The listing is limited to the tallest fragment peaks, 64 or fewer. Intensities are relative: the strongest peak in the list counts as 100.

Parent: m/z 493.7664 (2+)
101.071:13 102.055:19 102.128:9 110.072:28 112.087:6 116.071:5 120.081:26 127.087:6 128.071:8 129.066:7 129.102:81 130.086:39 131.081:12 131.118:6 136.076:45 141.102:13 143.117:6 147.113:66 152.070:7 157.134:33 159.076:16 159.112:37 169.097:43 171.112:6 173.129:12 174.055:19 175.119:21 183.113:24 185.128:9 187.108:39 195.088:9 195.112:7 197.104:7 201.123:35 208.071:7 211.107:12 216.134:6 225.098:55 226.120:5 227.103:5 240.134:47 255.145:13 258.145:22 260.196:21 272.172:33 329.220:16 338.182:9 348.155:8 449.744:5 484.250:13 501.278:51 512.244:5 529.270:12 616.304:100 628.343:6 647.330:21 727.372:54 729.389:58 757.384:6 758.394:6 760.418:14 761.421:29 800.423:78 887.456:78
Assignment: VSAIDQTPR
Posterior probability: 99%
Molecular formula: C41H71N13O15
Cleavages seen: 7 of 8
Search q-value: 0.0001
Protein match: Thymopoietin a (tmpoa, Q5RGX4)
Residues: 534-542
Organism: Danio rerio
Observed mass: 985.518 Da
Ions assigned:
- 616.304: y5
- 800.423: y7
- 887.456: y8
- 729.389: y6
- 501.278: y4
- 240.134: b3-H2O
- 169.097: b2-H2O
- 187.108: b2
- 159.112: a2
- 272.172: y2
- 157.134: internal AI-CO
- 258.145: b3
- 175.119: y1
- 159.076: internal SA
- 255.145: y2-NH3
- 101.071: Q immonium
- 484.250: y4-NH3
- 131.081: internal SA-CO
- 185.128: internal AI
- 112.087: R-NH3 immonium

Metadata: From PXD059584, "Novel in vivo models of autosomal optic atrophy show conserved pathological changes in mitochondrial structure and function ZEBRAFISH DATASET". Sample origin: Danio rerio. 25 larval heads lysed in LYSE buffer with beads and sonication; iST kit (PreOmics) digestion; C18 nano-LC (Ultimate 3000 RSLCnano) on Q Exactive, HCD; MaxQuant label-free quantification. Conditions of this sample: material: larval heads. Proteins were proteolysed with trypsin. The measurements were made on Q Exactive. Peaks come from MaxQuant's processed lists, in which most multiply charged fragments are given as 1+.